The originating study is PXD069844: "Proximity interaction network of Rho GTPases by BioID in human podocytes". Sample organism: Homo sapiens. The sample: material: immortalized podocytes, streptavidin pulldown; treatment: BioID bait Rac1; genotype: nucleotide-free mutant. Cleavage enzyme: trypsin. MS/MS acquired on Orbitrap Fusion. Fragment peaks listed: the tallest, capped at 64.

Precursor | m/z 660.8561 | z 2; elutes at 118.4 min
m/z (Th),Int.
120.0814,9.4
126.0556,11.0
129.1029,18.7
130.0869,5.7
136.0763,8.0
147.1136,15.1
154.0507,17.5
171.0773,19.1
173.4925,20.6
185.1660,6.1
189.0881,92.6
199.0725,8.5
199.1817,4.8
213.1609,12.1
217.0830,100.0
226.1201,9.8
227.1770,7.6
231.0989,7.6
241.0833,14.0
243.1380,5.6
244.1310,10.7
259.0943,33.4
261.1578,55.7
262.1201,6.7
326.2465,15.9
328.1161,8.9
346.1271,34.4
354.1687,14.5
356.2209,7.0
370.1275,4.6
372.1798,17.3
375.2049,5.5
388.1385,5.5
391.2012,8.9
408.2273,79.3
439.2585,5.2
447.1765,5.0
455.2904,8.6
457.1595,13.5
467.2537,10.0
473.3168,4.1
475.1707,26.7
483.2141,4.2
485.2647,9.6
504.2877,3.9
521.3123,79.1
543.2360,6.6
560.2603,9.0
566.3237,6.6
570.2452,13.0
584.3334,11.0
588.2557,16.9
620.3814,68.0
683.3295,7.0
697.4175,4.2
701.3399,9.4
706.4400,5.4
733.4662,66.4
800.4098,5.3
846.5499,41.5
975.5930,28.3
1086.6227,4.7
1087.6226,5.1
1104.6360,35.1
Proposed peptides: {"SEEELLVIFNK": 0.99}
Elemental formula: C60H97N13O20
Calculated mass: 1319.6973 Da
Precursor error: +0.3 ppm
Interpreted peaks: F immonium (120.0814) | y_1-H2O (129.1029) | y_1-NH3 (130.0869) | y_1 (147.1136) | internal LV-CO (185.1660) | a_2 (189.0881) | b_2-H2O (199.0725) | internal LL-CO (199.1817) | internal LV (213.1609) | b_2 (217.0830) | internal LL (227.1770) | internal EE-CO (231.0989) | internal EE-H2O (241.0833) | internal EL (243.1380) | y_2-NH3 (244.1310) | internal EE (259.0943) | y_2 (261.1578) | internal FN (262.1201) | internal LLV (326.2465) | b_3-H2O (328.1161) | b_3 (346.1271) | internal EEL-H2O (354.1687) | internal ELL (356.2209) | internal EEE-H2O (370.1275) | internal EEL (372.1798) | internal IFN (375.2049) | internal EEE (388.1385) | y_3-NH3 (391.2012) | y_3 (408.2273) | a_4 (447.1765) | internal ELLV (455.2904) | b_4-H2O (457.1595) | internal LVIF (473.3168) | b_4 (475.1707) | internal EELL (485.2647) | y_4-NH3 (504.2877) | y_4 (521.3123) | a_5 (560.2603) | b_5-H2O (570.2452) | b_5 (588.2557) | y_5 (620.3814) | b_6-H2O (683.3295) | b_6 (701.3399) | y_6 (733.4662) | b_7 (800.4098) | y_7 (846.5499) | y_8 (975.5930) | y_9-H2O (1086.6227) | y_9-H2O isotope (1087.6226) | y_9 (1104.6360)